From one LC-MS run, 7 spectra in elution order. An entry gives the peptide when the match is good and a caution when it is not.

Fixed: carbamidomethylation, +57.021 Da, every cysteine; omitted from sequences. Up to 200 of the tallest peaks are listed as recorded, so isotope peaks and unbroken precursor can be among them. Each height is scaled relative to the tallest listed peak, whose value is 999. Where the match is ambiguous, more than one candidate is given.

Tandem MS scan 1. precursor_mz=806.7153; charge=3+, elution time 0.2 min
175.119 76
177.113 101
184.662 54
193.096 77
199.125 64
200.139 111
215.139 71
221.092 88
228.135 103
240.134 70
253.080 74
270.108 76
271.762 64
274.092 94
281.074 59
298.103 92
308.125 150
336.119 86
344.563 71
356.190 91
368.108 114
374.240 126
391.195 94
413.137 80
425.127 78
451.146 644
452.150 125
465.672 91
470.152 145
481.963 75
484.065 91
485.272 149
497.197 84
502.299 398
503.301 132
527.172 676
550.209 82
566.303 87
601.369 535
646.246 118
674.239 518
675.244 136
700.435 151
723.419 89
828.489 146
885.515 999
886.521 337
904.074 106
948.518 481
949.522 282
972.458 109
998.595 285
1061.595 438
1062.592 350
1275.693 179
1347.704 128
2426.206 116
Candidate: unassigned

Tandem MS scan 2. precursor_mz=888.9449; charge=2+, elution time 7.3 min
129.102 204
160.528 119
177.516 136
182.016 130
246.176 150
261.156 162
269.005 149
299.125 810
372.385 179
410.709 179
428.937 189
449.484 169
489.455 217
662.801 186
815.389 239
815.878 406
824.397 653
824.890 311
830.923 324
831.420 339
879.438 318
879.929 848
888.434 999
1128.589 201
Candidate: no reliable match

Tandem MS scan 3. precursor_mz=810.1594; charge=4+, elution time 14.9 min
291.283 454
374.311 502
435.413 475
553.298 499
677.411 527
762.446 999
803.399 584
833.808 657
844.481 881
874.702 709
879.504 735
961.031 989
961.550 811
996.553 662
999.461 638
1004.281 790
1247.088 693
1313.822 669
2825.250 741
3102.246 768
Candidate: LDYTSSTSNNYAYAYAVETLLNLEIPRR
Estimated probability: 0.60
Peaks accounted for: 762.446 = y13++, 961.031 = y16++, 879.504 = y15++, 996.553 = y17++

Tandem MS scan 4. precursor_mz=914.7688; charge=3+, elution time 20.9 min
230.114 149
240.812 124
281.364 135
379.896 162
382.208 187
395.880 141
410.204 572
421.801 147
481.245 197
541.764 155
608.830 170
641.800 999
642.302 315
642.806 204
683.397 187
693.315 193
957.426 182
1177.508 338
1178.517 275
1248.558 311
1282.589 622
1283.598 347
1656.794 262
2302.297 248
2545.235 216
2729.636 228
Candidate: TPFDLLEHEAEIVAGYCTEYSGLK
Estimated probability: 0.60
Peaks accounted for: 641.800 = b11++, 1282.589 = b11, 1283.598 = b11 13C, 1177.508 = y10, 642.302 = b11++ 13C, 1248.558 = y11, 1178.517 = y10 13C, 642.806 = b11++ 13C2, 957.426 = y8, 541.764 = b9++

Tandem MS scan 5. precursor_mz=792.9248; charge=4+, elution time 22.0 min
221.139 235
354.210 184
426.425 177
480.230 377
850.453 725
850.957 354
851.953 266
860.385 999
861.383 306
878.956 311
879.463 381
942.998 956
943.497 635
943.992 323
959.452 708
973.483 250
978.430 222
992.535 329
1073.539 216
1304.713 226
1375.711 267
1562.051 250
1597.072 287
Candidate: M[+15.9949]NQEILDVLIVGAGPGGIATAVECEIAGVKK
Estimated probability: 0.90
Mass error: +4.1 ppm
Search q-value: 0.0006
Peaks accounted for: 860.385 = b7, 942.998 = y20++, 850.453 = y17++, 959.452 = b8, 943.497 = y20++ 13C, 879.463 = y18++ 13C, 850.957 = y17++ 13C, 992.535 = y21++, 943.992 = y20++ 13C2, 878.956 = y18++, 861.383 = b7 13C, 1375.711 = y13, 1304.713 = y12

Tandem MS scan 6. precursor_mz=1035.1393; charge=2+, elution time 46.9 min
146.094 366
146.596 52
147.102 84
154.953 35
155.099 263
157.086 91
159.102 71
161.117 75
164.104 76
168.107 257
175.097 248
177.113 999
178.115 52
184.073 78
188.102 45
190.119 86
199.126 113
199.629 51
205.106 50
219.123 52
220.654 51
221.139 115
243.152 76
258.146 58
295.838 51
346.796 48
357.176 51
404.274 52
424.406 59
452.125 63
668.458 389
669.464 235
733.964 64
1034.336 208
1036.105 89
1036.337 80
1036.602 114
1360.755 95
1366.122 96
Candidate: none found

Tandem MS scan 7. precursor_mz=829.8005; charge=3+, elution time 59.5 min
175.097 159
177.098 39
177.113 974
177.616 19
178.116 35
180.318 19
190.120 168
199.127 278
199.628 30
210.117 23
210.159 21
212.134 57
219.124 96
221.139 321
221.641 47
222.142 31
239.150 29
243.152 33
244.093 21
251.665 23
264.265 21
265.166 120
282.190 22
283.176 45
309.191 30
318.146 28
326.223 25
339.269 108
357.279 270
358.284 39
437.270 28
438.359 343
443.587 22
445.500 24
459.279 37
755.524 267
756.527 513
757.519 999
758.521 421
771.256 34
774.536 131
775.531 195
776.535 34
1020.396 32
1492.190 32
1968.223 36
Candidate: no peptide assigned

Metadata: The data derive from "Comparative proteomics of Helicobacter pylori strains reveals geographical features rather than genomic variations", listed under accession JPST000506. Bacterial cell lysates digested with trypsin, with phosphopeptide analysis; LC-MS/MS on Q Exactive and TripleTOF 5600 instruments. Protease: trypsin.